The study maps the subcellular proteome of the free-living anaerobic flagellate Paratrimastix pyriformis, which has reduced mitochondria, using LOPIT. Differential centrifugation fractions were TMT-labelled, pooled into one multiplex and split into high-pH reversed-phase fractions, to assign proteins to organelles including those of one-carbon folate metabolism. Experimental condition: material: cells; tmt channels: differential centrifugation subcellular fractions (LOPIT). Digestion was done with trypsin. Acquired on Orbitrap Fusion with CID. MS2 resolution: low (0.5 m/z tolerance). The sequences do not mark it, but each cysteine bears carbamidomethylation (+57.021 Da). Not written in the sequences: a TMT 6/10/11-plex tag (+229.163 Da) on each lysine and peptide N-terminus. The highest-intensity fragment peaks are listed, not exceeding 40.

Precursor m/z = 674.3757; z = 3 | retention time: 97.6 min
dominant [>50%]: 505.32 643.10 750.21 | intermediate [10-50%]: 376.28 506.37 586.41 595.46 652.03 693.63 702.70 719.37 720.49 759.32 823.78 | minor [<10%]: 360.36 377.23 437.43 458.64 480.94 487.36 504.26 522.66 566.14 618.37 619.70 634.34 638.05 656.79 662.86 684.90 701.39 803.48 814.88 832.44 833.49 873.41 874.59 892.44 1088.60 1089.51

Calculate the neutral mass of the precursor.
Evaluating 3 × (m/z − 1.00728) gives 2020.105 Da.

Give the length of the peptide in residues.
Peptide length = 14 residues.

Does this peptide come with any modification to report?
No, there is none to report.

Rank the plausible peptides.
- MNGNNLSQTITIEK | secure

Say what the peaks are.
750.21: b12-18^2, 643.10: b10-18^2, 505.32: y2, 719.37: y4, 693.63: b11-18^2, 702.70: b11^2, 652.03: b10^2, 759.32: b12^2, 595.46: b9^2, 720.49: y4 M+1, 586.41: b9-18^2, 376.28: y1, 823.78: b13^2, 506.37: y2 M+1, 618.37: y3, 487.36: y2-18, 377.23: y1 M+1, 873.41: b6, 1088.60: b8, 874.59: b6 M+1, 1089.51: b8 M+1

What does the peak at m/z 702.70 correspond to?
For m/z 702.70, the assignment is b11^2: the first 11 residues (MNGNNLSQTIT), charge 2+.

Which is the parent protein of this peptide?
Ubiquitinconjugating enzyme subfamily protein (PAPYR_6789, A0ABQ8UK41), residues 1038 to 1051.

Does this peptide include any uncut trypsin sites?
No missed sites.

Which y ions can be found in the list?
y1, y2, y3 and y4.